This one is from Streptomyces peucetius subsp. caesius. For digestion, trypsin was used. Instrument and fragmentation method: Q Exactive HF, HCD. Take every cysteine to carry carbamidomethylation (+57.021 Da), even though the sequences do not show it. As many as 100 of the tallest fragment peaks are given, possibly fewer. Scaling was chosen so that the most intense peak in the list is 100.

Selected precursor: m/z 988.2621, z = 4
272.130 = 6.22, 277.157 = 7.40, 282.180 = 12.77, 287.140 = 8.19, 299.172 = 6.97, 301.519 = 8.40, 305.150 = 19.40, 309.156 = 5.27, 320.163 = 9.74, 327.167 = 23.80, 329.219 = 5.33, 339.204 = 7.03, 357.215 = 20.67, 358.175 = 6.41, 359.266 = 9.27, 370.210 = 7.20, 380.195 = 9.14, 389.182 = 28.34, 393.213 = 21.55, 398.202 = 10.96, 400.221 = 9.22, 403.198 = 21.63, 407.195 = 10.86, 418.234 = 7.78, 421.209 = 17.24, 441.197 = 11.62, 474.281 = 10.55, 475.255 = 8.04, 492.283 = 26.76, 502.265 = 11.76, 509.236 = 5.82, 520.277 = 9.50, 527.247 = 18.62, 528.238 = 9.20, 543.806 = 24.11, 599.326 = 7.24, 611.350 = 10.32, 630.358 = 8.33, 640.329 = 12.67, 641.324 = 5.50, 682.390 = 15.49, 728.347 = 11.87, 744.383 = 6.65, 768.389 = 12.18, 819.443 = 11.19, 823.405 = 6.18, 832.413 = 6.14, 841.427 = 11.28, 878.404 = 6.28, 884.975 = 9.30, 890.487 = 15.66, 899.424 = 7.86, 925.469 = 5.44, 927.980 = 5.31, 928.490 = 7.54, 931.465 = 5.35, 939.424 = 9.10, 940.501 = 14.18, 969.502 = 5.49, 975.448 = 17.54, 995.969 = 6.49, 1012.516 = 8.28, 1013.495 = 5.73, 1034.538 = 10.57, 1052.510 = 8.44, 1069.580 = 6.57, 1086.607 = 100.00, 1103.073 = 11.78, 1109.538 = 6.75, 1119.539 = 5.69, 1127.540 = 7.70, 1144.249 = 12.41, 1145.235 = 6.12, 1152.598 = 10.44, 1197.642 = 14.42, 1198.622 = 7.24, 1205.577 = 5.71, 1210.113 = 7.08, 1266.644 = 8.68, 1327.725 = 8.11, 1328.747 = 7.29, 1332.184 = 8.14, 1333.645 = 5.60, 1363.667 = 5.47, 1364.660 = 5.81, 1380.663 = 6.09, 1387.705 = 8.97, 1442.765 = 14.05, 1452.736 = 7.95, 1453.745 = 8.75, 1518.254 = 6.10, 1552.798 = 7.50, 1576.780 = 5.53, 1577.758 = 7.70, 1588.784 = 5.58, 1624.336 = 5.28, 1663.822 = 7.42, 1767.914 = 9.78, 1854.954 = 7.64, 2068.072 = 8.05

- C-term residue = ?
  Lysine (K)

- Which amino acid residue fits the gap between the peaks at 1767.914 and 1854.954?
  Gap 87.040: serine (S), residue mass 87.032.

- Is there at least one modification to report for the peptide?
  No modification to report.

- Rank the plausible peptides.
  VSIGYPSAAAELQMLDVHGGVSPLDDLQPVAHAHDIVK
Match confidence: 99%

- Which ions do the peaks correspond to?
  1086.607 = y10+ | 492.283 = a5+ | 543.806 = y10++ | 327.167 = int(PSAA) | 357.215 = b4+ | 527.247 = int(PSAAAE) | 421.209 = int(SIGY) | 890.487 = y8+ | 682.390 = y6+ | 1197.642 = y11-NH3+ | 1442.765 = y13+ | 282.180 = b3-H2O+ | 1144.249 = y33+++ | 1103.073 = y21++ | 502.265 = b5-H2O+ | 441.197 = int(PLDD) | 819.443 = y7+ | 398.202 = int(PSAAA) | 1034.538 = y20++ | 1152.598 = y22++ | 611.350 = y5+ | 1767.914 = y16+ | 520.277 = b5+ | 359.266 = y3+ | 1387.705 = y26-NH3++ | 1266.644 = y24++ | 1332.184 = y25++ | 1327.725 = y12+ | 2068.072 = y20+ | 1452.736 = y27++ | 1854.954 = y17+ | 928.490 = y17++ M+1 | 1552.798 = y29++ | 599.326 = b6-H2O+ | 1198.622 = y34+++ | 1210.113 = y23++ | 339.204 = b4-H2O+ | 1069.580 = y10-NH3+ | 329.219 = a4+ | 927.980 = y17++

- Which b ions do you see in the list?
  b4 and b5.